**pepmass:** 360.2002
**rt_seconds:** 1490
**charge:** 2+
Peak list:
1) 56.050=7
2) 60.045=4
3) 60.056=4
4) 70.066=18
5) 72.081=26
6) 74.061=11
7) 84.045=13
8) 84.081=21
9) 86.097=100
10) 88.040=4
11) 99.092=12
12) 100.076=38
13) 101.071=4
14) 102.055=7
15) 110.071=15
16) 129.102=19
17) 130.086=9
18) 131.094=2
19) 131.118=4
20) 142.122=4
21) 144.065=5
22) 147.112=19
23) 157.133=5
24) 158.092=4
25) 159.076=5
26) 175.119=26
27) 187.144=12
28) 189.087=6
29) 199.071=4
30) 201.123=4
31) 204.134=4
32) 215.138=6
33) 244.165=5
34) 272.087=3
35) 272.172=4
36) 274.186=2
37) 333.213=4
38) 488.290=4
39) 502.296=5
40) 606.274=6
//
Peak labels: y1 +K 147.112; y3 +SV 333.213; b2 +TG 159.076; y1-18 129.102; y1-17 130.086; a1 74.061; a3 244.165; imm S 60.045; imm V 72.081; imm K-17 84.081; imm L/I 86.097; imm D 88.040
Likeliest peptide: TGLDSVK 80%
Measured neutral mass: 718.386 Da

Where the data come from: The sample was sourced from Mus musculus. Protein cleavage by trypsin. The peptide ions were fragmented by HCD; the mass spectrometer was Q Exactive.